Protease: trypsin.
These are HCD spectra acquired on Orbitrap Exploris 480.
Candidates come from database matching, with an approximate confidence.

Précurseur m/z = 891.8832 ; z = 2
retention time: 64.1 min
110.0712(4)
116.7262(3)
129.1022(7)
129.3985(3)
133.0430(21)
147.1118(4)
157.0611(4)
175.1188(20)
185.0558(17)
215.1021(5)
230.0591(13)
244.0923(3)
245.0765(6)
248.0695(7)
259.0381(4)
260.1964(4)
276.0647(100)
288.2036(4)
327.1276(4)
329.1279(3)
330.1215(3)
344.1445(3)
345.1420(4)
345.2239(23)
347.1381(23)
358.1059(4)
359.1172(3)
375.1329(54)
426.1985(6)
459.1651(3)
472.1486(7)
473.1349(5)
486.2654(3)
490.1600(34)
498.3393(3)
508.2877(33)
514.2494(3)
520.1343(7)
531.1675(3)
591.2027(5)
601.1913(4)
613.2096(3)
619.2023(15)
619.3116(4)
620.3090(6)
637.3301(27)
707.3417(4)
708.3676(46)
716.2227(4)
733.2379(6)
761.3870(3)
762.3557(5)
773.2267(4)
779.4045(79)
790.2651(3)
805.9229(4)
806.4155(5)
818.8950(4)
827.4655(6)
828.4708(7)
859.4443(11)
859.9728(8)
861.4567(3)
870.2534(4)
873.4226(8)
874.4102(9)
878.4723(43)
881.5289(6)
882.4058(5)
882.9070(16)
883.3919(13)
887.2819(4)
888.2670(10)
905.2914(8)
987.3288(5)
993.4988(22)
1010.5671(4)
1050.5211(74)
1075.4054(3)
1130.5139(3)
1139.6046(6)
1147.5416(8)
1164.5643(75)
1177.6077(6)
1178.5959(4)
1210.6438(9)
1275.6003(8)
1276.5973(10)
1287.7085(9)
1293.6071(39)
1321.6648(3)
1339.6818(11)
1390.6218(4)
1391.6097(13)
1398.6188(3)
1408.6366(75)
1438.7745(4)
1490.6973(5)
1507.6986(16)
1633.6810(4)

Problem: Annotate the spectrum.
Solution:
133.0430	a1
175.1188	y1
215.1021	int. DV
244.0923	int. EN
245.0765	int. DE
248.0695	a2
276.0647	b2
288.2036	y2
344.1445	int. VDE
345.2239	y3
347.1381	a3
359.1172	int. DEN
375.1329	b3
472.1486	b4-H2O
490.1600	b4
508.2877	y4
601.1913	b5-H2O
619.2023	b5
620.3090	y5-NH3
637.3301	y5
708.3676	y6
716.2227	b6-NH3
761.3870	y7-H2O
779.4045	y7
790.2651	b7
878.4723	y8
887.2819	b8-H2O
888.2670	b8-NH3
905.2914	b8
987.3288	b9-NH3
993.4988	y9
1050.5211	y10
1075.4054	b10
1147.5416	y11-NH3
1164.5643	y11
1275.6003	y12-H2O
1276.5973	y12-H2O isotope
1293.6071	y12
1390.6218	y13-H2O
1391.6097	y13-NH3
1408.6366	y13
1507.6986	y14

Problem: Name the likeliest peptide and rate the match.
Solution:
1) C[Carbamidomethyl]DVDENGDVAAEYGIR, probability 0.99